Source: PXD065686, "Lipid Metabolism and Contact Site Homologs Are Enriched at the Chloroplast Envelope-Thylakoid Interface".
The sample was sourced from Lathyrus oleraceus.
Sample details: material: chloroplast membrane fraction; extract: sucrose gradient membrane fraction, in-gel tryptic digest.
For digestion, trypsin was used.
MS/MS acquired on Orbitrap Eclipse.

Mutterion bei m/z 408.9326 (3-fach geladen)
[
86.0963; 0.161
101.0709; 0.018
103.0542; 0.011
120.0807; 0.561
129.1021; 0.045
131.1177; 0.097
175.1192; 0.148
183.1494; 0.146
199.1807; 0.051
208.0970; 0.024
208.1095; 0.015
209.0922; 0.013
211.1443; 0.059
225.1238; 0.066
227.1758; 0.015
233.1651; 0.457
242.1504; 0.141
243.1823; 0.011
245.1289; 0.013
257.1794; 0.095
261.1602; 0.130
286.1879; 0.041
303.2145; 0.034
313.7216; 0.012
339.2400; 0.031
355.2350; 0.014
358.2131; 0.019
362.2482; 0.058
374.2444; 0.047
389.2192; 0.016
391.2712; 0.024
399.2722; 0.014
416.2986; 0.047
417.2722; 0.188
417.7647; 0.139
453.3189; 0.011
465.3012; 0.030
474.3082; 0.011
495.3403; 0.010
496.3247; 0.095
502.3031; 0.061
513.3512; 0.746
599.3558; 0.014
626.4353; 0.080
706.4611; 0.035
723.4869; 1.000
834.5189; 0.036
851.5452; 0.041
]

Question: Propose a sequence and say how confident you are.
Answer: FIIQPLPLKR
Match probability: 0.99

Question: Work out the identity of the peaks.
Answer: imm L/I = 86.0963, imm Q = 101.0709, imm F = 120.0807, y1+ = 175.1192, PL-CO internal = 183.1494, II-CO internal = 199.1807, PL internal = 211.1443, II internal = 227.1758, a2+ = 233.1651, IQ internal = 242.1504, y4++ = 257.1794, b2+ = 261.1602, y2-NH3+ = 286.1879, y2+ = 303.2145, y5++ = 313.7216, PLK internal = 339.2400, IIQ internal = 355.2350, y6++ = 362.2482, b3+ = 374.2444, y3-NH3+ = 399.2722, y3+ = 416.2986, y7-NH3++ = 417.7647, y8-NH3++ = 474.3082, y4-H2O+ = 495.3403, y4-NH3+ = 496.3247, b4+ = 502.3031, y4+ = 513.3512, b5+ = 599.3558, y5+ = 626.4353, y6-NH3+ = 706.4611, y6+ = 723.4869, y7-NH3+ = 834.5189, y7+ = 851.5452

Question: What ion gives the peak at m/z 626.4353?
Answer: Peak at m/z 626.4353, assigned y5+: the last 5 residues (LPLKR), charge 1+.

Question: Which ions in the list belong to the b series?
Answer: b2, b3, b4 and b5.

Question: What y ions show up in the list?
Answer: y1, y2, y3, y4, y5, y6 and y7.